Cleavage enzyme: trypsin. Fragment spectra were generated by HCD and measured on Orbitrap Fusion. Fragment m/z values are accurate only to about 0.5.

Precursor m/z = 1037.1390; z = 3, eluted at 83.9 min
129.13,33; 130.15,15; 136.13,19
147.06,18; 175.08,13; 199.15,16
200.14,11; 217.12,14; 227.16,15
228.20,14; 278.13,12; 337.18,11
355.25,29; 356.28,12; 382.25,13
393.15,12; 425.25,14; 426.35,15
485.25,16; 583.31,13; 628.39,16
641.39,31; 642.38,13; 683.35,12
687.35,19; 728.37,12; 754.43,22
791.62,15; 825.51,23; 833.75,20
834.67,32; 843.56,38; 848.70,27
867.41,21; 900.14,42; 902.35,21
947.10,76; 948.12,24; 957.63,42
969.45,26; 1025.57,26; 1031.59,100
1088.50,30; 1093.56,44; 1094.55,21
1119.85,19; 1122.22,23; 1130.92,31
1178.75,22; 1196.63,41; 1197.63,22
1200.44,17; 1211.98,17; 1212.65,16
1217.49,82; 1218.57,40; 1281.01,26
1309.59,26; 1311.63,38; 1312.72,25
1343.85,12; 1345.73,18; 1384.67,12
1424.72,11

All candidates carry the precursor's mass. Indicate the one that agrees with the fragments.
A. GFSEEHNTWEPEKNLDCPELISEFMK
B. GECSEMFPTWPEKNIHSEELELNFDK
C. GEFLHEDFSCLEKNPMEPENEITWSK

A, sequence GFSEEHNTWEPEKNLDCPELISEFMK.

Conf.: high
Ions assigned: 129.13 y1-H2O, 147.06 y1, 278.13 y2, 425.25 y3, 641.39 y5, 642.38 y5 M+1, 687.35 b6, 754.43 y6, 843.56 b14++, 867.41 y7, 900.14 b15++, 902.35 b8, 947.10 y16++, 957.63 b16++, 969.45 y24+++, 1088.50 b9, 1093.56 y9, 1094.55 y9 M+1, 1122.22 b19++, 1178.75 b20++, 1196.63 y10, 1197.63 y10 M+1, 1200.44 b10-NH3, 1211.98 y20++, 1217.49 b10, 1218.57 b10 M+1, 1281.01 y21++, 1311.63 y11, 1312.72 y11 M+1, 1424.72 y12